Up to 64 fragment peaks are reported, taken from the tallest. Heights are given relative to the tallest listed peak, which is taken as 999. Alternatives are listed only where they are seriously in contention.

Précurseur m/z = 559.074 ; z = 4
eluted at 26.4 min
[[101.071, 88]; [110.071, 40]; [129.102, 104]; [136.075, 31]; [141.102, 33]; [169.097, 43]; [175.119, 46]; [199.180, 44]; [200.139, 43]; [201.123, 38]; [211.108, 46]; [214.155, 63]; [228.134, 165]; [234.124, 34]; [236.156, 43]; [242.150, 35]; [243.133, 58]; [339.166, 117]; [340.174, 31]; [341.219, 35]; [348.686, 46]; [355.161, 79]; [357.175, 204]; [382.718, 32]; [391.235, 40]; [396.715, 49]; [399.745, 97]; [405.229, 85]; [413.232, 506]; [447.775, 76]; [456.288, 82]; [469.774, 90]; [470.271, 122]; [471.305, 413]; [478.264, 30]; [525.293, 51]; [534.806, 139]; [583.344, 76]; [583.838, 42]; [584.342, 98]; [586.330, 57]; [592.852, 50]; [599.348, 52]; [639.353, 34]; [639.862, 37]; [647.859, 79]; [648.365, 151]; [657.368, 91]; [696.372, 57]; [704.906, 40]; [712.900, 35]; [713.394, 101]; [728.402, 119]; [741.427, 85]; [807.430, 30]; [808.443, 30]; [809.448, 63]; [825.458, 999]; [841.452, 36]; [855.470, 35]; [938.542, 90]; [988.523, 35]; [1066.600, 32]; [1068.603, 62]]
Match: KKDNLNLIEVQIPAADPAKR
Certainty: very high
Elemental formula: C98H169N29O30
Bonds covered: 13 of 19
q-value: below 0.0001
From protein: Multifunctional fusion protein (secD, B2UL50)
Residues: 124-143
Organism: Akkermansia muciniphila
Interpreted peaks: 825.458 y8, 413.232 y8^2+, 471.305 y4, 357.175 internal EVQ, 228.134 internal NL, 648.365 b11^2+, 534.806 b9^2+, 728.402 y7, 339.166 internal EVQ-18, 129.102 b2^2+, 713.394 b6, 584.342 b10^2+, 657.368 y6, 469.774 y9^2+, 938.542 y9, 101.071 immonium Q, 405.229 b7-17^2+, 647.859 y12^2+, 355.161 internal PAAD, 214.155 internal QI-28, 809.448 b7-17, 1068.603 b9, 243.133 internal IE, 586.330 y5, 696.372 b6-17, 599.348 b5, 525.293 y10-17^2+, 175.119 y1, 348.686 b6-17^2+, 169.097 internal PA, 200.139 internal AK, 236.156 y4^2+, 704.906 b12^2+, 639.862 b11-17^2+, 242.150 internal QI, 341.219 internal LNL, 639.353 y6-18, 141.102 internal PA-28, 1066.600 y10

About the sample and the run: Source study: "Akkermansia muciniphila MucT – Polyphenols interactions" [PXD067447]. The origin of the sample is Akkermansia muciniphila ATCC BAA-835. Sample conditions: strain: MucT (ATCC BAA-835); material: cells; medium: basal medium; treatment: vehicle control; time: 12 h. The sample was digested using trypsin. Which instrument and fragmentation? Orbitrap Exploris 480 and HCD.